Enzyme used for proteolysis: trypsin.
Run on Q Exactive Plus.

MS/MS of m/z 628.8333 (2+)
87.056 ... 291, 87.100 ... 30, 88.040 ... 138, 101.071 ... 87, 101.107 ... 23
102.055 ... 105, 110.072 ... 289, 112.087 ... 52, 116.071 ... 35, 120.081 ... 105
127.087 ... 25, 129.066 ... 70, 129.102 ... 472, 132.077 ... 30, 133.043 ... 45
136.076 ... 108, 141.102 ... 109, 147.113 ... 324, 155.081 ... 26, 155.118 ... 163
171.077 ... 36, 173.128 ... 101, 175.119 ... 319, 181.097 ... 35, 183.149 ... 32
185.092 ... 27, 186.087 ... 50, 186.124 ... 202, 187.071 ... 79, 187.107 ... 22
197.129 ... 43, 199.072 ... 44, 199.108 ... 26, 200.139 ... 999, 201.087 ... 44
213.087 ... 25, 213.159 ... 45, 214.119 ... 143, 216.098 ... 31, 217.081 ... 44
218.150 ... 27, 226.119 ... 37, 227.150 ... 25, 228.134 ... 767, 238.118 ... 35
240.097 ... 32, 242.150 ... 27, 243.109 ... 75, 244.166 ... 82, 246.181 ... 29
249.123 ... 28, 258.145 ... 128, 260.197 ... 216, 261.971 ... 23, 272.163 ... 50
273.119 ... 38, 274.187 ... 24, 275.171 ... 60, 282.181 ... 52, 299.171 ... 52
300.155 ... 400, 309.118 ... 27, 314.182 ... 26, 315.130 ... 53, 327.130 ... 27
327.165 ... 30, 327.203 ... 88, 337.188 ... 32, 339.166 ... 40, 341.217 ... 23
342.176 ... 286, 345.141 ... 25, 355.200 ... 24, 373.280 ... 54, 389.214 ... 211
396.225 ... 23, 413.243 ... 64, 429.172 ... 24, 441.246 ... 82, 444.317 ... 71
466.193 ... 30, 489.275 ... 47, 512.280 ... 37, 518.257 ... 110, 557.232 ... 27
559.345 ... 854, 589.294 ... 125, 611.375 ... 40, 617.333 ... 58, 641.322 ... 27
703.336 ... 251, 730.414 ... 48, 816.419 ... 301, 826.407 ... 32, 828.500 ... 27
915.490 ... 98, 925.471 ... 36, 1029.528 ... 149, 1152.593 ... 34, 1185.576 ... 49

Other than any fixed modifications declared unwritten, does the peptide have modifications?
Modifications to report: none.

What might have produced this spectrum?
1. NLNVLNAENQK - 99%

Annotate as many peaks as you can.
87.06 = a1, 101.07 = immonium Q, 101.11 = immonium K, 102.06 = immonium E, 129.10 = y1-H2O, 147.11 = y1, 200.14 = a2, 228.13 = b2, 258.15 = y2-NH3, 275.17 = y2, 299.17 = int LNA, 314.18 = a3, 315.13 = int NAE, 327.20 = int LNV, 342.18 = b3, 389.21 = y3, 429.17 = int NAEN, 441.25 = b4, 518.26 = y4, 589.29 = y5, 703.34 = y6, 816.42 = y7, 915.49 = y8, 1029.53 = y9